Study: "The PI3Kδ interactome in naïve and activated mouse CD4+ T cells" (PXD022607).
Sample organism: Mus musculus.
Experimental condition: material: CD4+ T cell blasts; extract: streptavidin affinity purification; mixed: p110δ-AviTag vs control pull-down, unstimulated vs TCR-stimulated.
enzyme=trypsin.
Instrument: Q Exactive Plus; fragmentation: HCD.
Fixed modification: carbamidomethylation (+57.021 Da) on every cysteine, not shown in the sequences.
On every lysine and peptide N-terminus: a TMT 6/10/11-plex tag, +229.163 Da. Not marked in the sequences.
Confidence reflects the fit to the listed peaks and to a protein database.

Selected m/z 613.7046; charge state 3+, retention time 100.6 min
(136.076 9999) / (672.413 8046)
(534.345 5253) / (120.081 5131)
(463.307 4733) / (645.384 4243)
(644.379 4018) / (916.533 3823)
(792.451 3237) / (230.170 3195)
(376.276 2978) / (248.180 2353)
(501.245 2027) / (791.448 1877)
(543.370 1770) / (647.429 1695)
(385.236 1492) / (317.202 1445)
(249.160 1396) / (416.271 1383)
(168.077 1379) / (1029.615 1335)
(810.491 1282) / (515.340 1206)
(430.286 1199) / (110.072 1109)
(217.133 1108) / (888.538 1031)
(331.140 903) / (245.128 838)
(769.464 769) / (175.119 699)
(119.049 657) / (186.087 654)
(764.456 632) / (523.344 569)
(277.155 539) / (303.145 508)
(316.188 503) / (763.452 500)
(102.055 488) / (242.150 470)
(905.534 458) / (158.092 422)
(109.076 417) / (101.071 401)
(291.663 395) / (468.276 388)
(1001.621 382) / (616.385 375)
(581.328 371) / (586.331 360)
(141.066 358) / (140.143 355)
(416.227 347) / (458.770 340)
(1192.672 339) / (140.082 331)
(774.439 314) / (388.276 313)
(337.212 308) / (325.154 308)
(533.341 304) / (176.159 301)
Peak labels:
| m/z | ion |
|---|---|
| 376.276 | y1 |
| 463.307 | y2 |
| 534.345 | y3 |
| 647.429 | y4 |
| 810.491 | y5 |
| 317.202 | b1 |
| 430.286 | b2 |
| 543.370 | b3 |
| 672.413 | b4 |
| 769.464 | b5 |
| 916.533 | b6 |
| 1029.615 | b7 |
| 1192.672 | b8 |
| 888.538 | a6 |
| 1001.621 | a7 |
| 217.133 | internal PF-CO |
| 245.128 | internal PF |
| 249.160 | internal IY-CO |
| 277.155 | internal IY |
| 102.055 | immonium E |
| 120.081 | immonium F |
| 136.076 | immonium Y |
| 230.170 | cleaved tag |
Candidates:
1. SLLEPFIYLASK 99%
Modified residues: only the fixed ones
Chemical formula: C83[13C]8H145N15[15N]2O22
Bond coverage: 11 of 11
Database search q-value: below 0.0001
Protein match: NF-kappa-B inhibitor-interacting Ras-like protein 2 (Nkiras2, Q9CR56)
Protein's organism: Mus musculus
Neutral mass: 1838.092 Da
Order taken from the database: none